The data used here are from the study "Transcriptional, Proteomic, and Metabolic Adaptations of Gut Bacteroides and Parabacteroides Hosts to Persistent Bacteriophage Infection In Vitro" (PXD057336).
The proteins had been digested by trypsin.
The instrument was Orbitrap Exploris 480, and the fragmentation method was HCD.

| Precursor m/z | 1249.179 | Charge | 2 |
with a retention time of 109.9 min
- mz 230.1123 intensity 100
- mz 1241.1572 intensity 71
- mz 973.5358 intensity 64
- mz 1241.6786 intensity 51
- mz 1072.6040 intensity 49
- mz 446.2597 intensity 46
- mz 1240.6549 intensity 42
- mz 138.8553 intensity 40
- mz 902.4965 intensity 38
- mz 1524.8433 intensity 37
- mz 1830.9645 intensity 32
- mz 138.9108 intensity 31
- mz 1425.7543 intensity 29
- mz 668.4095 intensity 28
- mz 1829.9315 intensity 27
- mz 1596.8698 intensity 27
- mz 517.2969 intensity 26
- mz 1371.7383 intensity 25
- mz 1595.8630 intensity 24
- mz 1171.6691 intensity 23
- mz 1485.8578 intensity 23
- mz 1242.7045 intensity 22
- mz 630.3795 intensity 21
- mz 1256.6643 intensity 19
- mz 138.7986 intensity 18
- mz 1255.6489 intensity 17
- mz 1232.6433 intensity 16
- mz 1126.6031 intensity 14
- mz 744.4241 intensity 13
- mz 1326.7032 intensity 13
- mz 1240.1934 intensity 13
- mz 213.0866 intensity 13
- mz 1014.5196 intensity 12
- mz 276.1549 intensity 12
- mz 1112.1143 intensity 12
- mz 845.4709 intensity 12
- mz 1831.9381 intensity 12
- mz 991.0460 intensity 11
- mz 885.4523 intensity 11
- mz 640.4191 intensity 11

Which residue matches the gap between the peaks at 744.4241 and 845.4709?
The difference is 101.0468, which corresponds to threonine (T), residue mass 101.0477.

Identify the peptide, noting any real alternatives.
KLANQLGC(+57.02)QLEAVVAGTNLAGIEK
Probability correct: 0.99

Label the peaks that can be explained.
276.1549 -> y2 +EK | 446.2597 -> y4 +GI | 517.2969 -> y5 +A | 630.3795 -> y6 +L | 744.4241 -> y7 +N | 845.4709 -> y8 +T | 902.4965 -> y9 +G | 973.5358 -> y10 +A | 1072.6040 -> y11 +V | 1171.6691 -> y12 +V | 1242.7045 -> y13 +A | 1371.7383 -> y14 +E | 1829.9315 -> y18 | 668.4095 -> b6 | 885.4523 -> b8 +GC(+57.02) | 1126.6031 -> b10 +QL | 1255.6489 -> b11 +E | 1326.7032 -> b12 +A | 1425.7543 -> b13 +V | 1524.8433 -> b14 +V | 1595.8630 -> b15 +A | 991.0460 -> b19²⁺ | 1240.6549 -> p-NH3²⁺ | 230.1123 -> int(AGT) | 1241.1572 -> p-NH3²⁺ iso1 | 1596.8698 -> b15 iso1

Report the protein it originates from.
Acryloyl-CoA reductase electron transfer subunit beta (acrA, A0A6N2VKM1, Bacteroides intestinalis), residues 28 to 51 (not unique: other genes encoding it, 3).

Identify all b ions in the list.
b6, b8, b10, b11, b12, b13, b14, b15 and b19.

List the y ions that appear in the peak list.
y2, y4, y5, y6, y7, y8, y9, y10, y11, y12, y13, y14 and y18.